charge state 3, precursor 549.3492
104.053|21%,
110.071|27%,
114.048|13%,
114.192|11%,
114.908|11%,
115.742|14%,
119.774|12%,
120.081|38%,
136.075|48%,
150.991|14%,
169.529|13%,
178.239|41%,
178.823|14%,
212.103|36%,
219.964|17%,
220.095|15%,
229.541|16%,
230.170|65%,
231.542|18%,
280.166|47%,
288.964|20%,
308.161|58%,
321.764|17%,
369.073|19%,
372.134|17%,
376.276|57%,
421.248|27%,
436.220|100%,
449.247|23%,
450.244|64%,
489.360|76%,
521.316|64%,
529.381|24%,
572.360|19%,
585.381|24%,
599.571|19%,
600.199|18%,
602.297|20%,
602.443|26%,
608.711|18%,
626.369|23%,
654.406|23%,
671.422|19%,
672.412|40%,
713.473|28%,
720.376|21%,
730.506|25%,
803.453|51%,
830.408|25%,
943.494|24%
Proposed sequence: [+229.1629]-ELISMIQILK[+229.1629] (prob. 99%)
Mods: a TMT 6/10/11-plex tag on the N-terminus and a TMT 6/10/11-plex tag on K10; Mass error: +0.2 ppm; Protein: protein-tyrosine-phosphatase (PTPRC, A0ABI7W5B3); Residues: 1129-1138
Peak annotations:
ion	m/z
imm. M	104.053
tag ion	230.170
y1	376.276
y2	489.360
b3	585.381
y3	602.443
b4-H2O	654.406
b4	672.412
y4-NH3	713.473
y4	730.506
b5	803.453

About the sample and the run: The sample under study is from Felis catus. Conditions of this sample: material: kidney medulla. Protease for the digest: trypsin. The experiment used Orbitrap Fusion Lumos as its mass spectrometer.